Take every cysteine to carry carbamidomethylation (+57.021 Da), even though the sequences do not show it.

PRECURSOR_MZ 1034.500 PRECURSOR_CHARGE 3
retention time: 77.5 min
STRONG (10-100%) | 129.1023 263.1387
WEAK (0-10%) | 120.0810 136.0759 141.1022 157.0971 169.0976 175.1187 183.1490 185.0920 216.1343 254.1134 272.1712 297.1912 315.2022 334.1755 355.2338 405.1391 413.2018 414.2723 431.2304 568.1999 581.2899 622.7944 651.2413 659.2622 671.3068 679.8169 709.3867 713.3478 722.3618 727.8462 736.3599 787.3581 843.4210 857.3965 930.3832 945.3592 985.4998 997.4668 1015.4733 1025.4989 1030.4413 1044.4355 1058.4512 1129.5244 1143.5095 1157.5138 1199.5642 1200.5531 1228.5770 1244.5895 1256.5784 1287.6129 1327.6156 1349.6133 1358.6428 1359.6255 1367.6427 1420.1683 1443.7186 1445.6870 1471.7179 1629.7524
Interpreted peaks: 263.1387: y2 +PF; 334.1755: y3 +A; 431.2304: y4 +P; 843.4210: y8; 1287.6129: y13; 1445.6870: y15 +SA; 1629.7524: y17 +PS; 216.1343: b2 +SK; 315.2022: b3 +V; 414.2723: b4 +V; 985.4998: b9; 1244.5895: b12 +GSD; 622.7944: b12(2+); 1358.6428: b13 +N; 679.8169: b13(2+); 1471.7179: b14 +L; 736.3599: b14(2+); 1129.5244: b23(2+); 297.1912: b3-18; 1025.4989: b10-17; 671.3068: b13-17(2+); 727.8462: b14-17(2+); 1443.7186: a14; 129.1023: int(VG-28); 141.1022: int(PA-28); 157.0971: int(VG); 169.0976: int(PA); 185.0920: int(PS); 413.2018: int(PLSD); 581.2899: int(PLSDPA); 120.0810: imm F
Best match: SKVVGDRENGSDNLPSSAGSGDKPLSDPAPF at M+1 (90%)
Molecular formula: C130H206N38O50
Calculated monoisotopic mass: 3099.4745 Da
Neutral mass: 3100.478 Da (M+1 peak)

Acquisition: Biological source: Homo sapiens. The sample: strain: ZR-75-1; material: cultured breast cancer cells; health: breast carcinoma cell line; method: label-free LC-MS/MS, Q Exactive. Fragmentation method: HCD.